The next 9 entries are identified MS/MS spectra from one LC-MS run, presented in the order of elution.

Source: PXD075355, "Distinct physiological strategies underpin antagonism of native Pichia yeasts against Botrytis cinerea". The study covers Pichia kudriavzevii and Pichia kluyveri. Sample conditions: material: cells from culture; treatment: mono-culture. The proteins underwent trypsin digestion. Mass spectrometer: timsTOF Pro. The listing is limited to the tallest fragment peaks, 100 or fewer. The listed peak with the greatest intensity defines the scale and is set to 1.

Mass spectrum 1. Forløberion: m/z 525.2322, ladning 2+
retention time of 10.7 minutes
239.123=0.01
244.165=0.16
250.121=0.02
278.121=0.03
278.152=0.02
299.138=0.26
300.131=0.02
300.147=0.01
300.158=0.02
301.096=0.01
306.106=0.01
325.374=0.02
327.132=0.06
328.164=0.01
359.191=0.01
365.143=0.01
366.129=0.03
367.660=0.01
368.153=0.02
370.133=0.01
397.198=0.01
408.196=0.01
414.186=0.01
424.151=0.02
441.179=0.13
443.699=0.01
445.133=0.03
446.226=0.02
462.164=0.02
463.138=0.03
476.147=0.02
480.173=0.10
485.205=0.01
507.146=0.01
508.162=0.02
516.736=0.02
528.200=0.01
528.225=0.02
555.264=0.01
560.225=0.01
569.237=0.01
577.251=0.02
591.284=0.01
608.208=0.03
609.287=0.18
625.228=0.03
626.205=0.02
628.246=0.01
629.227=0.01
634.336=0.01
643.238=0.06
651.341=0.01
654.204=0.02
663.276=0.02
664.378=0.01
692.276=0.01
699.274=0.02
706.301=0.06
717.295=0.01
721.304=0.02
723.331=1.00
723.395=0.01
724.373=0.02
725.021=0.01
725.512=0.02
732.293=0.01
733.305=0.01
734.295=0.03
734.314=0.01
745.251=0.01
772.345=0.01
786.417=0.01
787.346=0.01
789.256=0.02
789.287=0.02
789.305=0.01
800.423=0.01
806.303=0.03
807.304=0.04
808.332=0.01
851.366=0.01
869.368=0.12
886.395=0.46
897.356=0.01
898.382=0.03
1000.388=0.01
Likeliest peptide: YYNYSDPK, very strong
Intensity explained: 71%
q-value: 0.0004
Fragment assignments:
y2 244.17
a2 299.14
b2 327.13
y3 359.19
int NYS 365.14
int YSD 366.13
b3-NH3 424.15
b3 441.18
y7 2+ 443.70
y4 446.23
int NYSD 480.17
y5-H2O 591.28
y5 609.29
y6-NH3 706.30
y6 723.33
b6-NH3 789.29
b6 806.30
y7-NH3 869.37
y7 886.40

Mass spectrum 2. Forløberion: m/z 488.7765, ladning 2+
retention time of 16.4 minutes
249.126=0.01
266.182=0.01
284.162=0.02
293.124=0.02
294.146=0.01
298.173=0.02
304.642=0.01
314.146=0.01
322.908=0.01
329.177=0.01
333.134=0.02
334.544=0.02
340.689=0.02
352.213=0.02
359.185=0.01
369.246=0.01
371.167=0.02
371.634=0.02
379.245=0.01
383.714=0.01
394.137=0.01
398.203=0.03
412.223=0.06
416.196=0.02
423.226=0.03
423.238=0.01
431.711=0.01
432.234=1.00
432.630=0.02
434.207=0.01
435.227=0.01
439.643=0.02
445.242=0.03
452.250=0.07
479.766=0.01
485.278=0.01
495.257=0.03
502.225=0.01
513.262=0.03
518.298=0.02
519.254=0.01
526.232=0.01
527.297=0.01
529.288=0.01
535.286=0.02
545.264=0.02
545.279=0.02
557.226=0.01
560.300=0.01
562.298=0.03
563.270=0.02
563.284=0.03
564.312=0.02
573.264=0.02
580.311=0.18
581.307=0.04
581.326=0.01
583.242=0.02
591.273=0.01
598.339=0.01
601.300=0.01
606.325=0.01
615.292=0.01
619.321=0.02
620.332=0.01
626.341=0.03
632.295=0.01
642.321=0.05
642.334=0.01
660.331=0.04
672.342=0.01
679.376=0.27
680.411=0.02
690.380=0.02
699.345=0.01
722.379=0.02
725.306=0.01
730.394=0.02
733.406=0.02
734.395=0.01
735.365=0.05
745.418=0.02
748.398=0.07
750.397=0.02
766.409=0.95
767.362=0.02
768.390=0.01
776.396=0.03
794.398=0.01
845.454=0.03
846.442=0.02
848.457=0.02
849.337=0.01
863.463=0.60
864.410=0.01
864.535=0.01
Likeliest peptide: IPSVQTFGK, very strong
Intensity explained: 71%
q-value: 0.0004
Fragment assignments:
int PSV 284.16
b3 298.17
y7 2+ 383.71
y8-H2O 2+ 423.23
y8 2+ 432.23
int QTFG 434.21
y4-NH3 435.23
y4 452.25
p-H2O 2+ 479.77
y5-H2O 562.30
y5-NH3 563.28
y5 580.31
int PSVQTF 660.33
y6 679.38
y7-H2O 748.40
y7 766.41
y8-H2O 845.45
y8-NH3 846.44
y8 863.46

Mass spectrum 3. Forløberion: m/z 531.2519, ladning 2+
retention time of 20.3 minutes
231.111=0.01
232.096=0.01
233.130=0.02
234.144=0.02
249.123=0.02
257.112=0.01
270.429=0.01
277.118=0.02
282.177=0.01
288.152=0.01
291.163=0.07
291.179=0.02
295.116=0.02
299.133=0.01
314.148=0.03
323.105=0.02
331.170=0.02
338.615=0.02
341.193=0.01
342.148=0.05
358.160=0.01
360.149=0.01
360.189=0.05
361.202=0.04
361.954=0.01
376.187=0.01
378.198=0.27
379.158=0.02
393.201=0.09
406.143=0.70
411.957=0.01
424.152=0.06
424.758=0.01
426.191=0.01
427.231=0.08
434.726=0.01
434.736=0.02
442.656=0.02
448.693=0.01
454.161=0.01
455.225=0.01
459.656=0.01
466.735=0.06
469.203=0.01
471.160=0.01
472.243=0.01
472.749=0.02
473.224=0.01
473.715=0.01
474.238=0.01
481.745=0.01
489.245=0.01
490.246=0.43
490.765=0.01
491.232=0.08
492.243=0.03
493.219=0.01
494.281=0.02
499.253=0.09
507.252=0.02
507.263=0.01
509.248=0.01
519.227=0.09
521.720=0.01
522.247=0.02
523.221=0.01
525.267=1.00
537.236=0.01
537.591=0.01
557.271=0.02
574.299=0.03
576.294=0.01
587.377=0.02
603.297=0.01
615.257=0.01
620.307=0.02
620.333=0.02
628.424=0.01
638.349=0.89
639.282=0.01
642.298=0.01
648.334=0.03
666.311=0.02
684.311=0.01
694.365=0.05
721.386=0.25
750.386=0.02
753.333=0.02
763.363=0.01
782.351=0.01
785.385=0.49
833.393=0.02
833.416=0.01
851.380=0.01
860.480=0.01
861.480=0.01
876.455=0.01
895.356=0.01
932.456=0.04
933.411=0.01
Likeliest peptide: EFM(ox)IFSGSK, very strong
Intensity explained: 71%
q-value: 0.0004
Fragment assignments:
y2 234.14
a2 249.12
b2 277.12
y3 291.16
y4-H2O 360.19
y4 378.20
y7 2+ 393.20
b3-H2O 406.14
b3 424.15
y8 2+ 466.74
p-CH4SO 2+ 499.25
y5-H2O 507.25
b4-H2O 519.23
p-H2O 2+ 522.25
y5 525.27
b4 537.24
b5-CH4SO 620.31
y6-H2O 620.33
y6 638.35
b5 684.31
y7-CH4SO 721.39
b6-H2O 753.33
y7 785.39
y8 932.46

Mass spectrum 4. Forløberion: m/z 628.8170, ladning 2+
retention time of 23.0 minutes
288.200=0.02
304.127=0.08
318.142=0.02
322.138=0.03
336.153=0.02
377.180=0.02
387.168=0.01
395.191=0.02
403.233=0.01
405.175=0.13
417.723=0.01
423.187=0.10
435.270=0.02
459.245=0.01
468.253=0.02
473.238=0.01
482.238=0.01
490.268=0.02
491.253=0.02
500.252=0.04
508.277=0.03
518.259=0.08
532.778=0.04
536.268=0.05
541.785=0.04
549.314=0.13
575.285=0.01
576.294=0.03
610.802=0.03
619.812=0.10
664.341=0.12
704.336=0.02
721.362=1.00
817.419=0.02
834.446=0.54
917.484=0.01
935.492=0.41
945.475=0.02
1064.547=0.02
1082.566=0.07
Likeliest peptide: SSFTLGDNFLR, very strong
Intensity explained: 94%
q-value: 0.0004
Fragment assignments:
y2 288.20
b3-H2O 304.13
int SFT-H2O 318.14
b3 322.14
int SFT 336.15
a4 395.19
b4-H2O 405.18
y7 2+ 417.72
b4 423.19
y3 435.27
y8-H2O 2+ 459.25
y8 2+ 468.25
a5 508.28
b5-H2O 518.26
y9-H2O 2+ 532.78
b5 536.27
y9 2+ 541.79
y4 549.31
b6-H2O 575.29
y10-H2O 2+ 576.29
p-H2O 2+ 619.81
y5 664.34
y6-NH3 704.34
y6 721.36
y7-NH3 817.42
y7 834.45
y8-H2O 917.48
y8 935.49
y9-H2O 1064.55
y9 1082.57

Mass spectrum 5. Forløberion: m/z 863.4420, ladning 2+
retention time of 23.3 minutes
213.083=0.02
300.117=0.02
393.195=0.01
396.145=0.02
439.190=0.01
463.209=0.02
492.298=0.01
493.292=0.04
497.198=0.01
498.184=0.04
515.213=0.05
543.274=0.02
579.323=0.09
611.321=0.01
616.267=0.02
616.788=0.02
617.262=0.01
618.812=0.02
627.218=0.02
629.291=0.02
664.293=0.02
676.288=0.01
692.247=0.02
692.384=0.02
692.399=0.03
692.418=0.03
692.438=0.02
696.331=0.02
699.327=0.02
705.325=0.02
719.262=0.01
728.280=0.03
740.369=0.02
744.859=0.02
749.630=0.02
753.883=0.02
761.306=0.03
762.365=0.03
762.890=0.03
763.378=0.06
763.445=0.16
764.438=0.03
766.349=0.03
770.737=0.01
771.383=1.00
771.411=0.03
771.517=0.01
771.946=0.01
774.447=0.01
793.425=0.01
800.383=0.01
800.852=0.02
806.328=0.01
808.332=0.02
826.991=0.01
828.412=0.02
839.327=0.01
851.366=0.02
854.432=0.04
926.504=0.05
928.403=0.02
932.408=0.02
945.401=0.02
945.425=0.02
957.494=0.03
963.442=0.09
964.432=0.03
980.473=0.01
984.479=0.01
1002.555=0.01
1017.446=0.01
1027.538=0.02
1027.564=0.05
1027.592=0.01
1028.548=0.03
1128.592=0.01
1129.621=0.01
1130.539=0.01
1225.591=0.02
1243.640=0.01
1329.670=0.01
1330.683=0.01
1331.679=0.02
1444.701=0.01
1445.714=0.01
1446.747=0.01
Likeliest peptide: AIPDSNTTYAISGFIR, very strong
Intensity explained: 57%
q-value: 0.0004
Fragment assignments:
int PDS 300.12
y4 492.30
y5 579.32
y6 692.42
b7 699.33
y14-H2O 2+ 762.37
y7 763.45
y14 2+ 771.38
b8 800.38
p-H2O 2+ 854.43
y8 926.50
b9-H2O 945.43
b9 963.44
b10-NH3 1017.45
y9 1027.56
y10 1128.59
b11-NH3 1130.54
y12 1329.67
y12 isotope 1330.68
y12 2nd isotope 1331.68
y13 1444.70
y13 isotope 1445.71

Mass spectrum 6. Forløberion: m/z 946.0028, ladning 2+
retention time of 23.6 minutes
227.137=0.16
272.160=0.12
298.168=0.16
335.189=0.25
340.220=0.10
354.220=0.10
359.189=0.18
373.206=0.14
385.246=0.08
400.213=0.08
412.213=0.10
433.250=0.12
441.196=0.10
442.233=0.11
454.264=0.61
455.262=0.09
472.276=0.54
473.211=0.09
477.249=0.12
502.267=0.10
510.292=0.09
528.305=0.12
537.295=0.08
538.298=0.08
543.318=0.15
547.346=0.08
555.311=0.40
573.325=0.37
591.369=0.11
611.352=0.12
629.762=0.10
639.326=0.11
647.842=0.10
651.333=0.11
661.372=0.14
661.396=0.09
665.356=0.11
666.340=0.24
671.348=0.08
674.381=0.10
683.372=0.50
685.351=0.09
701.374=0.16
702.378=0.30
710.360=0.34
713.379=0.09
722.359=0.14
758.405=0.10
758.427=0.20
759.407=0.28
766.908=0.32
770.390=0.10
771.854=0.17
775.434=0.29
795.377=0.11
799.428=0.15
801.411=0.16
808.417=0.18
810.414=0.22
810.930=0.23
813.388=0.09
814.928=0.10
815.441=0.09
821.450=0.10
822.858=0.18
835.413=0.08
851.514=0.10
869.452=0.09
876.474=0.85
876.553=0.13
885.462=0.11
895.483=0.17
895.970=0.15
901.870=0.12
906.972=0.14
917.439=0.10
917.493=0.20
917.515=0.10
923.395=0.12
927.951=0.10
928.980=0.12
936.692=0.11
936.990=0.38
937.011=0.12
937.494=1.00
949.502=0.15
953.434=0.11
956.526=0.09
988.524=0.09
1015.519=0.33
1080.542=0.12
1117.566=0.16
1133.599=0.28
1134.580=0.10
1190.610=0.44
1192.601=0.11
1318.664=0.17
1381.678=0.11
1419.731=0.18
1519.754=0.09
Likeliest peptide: TGLSLTQGWATNNVLSTK, very strong
Intensity explained: 50%
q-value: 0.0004
Fragment assignments:
b3 272.16
y3 335.19
b4 359.19
b5-H2O 454.26
b5 472.28
int TQGW 473.21
y5 547.35
b6-H2O 555.31
b6 573.33
y12-NH3 2+ 651.33
y6 661.40
b7-H2O 683.37
b7 701.37
y13 2+ 710.36
b8 758.41
y14 2+ 766.91
y7 775.43
y15-H2O 2+ 801.41
y15 2+ 810.41
y8 876.47
y17 2+ 895.48
p-H2O 2+ 936.99
p-NH3 2+ 937.49
b10 1015.52
y10 1133.60
y11 1190.61
y12 1318.66
y13 1419.73

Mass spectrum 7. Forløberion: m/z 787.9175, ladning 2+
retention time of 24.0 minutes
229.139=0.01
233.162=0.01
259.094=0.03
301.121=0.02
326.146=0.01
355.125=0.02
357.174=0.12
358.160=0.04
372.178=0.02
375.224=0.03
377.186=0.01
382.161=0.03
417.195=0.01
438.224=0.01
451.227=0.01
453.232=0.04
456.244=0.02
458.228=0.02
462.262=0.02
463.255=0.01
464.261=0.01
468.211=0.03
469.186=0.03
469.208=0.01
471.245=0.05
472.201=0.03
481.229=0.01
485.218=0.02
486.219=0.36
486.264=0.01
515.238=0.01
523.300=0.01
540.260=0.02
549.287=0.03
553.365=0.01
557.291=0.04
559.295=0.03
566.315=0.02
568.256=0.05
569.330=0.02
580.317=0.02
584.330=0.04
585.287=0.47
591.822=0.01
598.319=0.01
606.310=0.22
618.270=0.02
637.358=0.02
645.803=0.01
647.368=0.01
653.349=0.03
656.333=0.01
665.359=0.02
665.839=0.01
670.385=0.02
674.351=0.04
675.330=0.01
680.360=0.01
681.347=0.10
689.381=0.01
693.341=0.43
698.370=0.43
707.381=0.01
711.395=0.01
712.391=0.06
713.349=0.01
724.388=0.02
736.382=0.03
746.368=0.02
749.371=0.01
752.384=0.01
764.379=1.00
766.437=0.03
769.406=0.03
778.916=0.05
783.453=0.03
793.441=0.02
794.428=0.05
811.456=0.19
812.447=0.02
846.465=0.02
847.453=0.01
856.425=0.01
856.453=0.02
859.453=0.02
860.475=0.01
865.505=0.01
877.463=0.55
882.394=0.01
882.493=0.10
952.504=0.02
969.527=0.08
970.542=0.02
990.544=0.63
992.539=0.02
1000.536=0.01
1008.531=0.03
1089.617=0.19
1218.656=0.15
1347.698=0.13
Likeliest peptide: NLEEVLIASGSSLDK, very strong
Intensity explained: 84%
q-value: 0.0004
Fragment assignments:
int EE 259.09
b3 357.17
int EEV 358.16
int LEE 372.18
y3 375.22
a4 458.23
b4-H2O 468.21
int LEEV 471.25
b4 486.22
y5 549.29
a5 557.29
b5-NH3 568.26
b5 585.29
y6 606.31
y13-NH3 2+ 665.84
y13 2+ 674.35
y7-H2O 675.33
b6-H2O 680.36
b6-NH3 681.35
y7 693.34
b6 698.37
y8-H2O 746.37
y8 764.38
p-H2O 2+ 778.92
b7-H2O 793.44
b7-NH3 794.43
b7 811.46
y9-H2O 859.45
y9 877.46
b8 882.49
b9-NH3 952.50
b9 969.53
y10 990.54
b10-H2O 1008.53
y11 1089.62
y12 1218.66
y13 1347.70

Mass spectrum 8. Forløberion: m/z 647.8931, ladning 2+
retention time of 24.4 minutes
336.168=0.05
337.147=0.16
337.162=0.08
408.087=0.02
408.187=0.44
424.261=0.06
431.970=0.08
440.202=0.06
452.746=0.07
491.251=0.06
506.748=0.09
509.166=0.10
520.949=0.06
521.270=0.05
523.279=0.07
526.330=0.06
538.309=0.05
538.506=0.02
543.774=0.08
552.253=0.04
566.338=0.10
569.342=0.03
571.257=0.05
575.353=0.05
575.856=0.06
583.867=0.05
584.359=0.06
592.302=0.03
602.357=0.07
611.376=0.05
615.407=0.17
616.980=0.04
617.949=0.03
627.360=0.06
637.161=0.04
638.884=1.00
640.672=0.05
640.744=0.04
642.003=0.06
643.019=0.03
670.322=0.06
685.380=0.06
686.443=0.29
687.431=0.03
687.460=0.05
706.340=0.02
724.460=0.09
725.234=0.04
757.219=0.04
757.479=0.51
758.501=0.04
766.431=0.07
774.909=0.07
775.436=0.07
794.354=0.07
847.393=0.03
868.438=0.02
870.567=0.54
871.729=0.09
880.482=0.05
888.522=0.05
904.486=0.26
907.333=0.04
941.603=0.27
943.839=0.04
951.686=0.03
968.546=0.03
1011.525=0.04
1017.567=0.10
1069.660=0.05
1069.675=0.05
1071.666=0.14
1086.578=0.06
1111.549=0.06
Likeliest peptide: QPQALAAIELIK, very strong
Intensity explained: 57%
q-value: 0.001
Fragment assignments:
b3-H2O 336.17
b3-NH3 337.15
b4-NH3 408.19
b5-NH3 521.27
y10-H2O 2+ 526.33
y11-NH3 2+ 575.35
y11-NH3 2+ isotope 575.86
y11 2+ 583.87
y5 615.41
p-H2O 2+ 638.88
y6 686.44
y7 757.48
y8 870.57
b9-H2O 904.49
y9 941.60
b10-H2O 1017.57
y10 1069.66

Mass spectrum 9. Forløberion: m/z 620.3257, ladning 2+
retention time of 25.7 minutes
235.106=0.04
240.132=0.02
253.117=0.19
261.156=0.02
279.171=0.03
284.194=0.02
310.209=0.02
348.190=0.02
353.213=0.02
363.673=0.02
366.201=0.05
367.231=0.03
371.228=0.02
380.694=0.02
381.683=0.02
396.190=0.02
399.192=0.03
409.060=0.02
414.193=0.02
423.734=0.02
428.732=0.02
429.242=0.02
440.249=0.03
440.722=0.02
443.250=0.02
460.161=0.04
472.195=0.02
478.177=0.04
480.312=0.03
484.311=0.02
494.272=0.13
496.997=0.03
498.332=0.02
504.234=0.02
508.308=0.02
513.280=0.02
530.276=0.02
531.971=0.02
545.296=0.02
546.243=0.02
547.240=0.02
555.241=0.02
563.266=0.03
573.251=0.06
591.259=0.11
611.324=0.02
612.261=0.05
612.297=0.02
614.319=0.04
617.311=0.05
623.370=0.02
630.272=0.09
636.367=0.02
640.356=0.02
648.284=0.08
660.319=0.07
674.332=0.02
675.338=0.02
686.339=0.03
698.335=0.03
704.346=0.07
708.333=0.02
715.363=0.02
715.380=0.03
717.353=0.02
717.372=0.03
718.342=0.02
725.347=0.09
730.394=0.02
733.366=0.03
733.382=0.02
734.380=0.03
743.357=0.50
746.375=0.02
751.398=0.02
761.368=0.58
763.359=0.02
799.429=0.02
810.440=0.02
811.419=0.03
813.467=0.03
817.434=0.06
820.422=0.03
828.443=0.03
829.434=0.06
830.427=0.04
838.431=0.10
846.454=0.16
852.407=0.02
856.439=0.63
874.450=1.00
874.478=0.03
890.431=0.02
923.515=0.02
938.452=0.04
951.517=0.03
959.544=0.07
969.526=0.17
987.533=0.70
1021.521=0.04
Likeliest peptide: IGLSSSDTIIFS, very strong
Intensity explained: 65%
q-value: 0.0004
Fragment assignments:
y2-H2O 235.11
y2 253.12
b3 284.19
y3-H2O 348.19
b4-H2O 353.21
y3 366.20
b4 371.23
b5-H2O 440.25
int DTII 443.25
b6 545.30
p-H2O 2+ 611.32
b7 660.32
a8 733.37
b8-H2O 743.36
b8 761.37
a9 846.45
b9-H2O 856.44
b9 874.45
y9-H2O 938.45
a10 959.54
b10-H2O 969.53
b10 987.53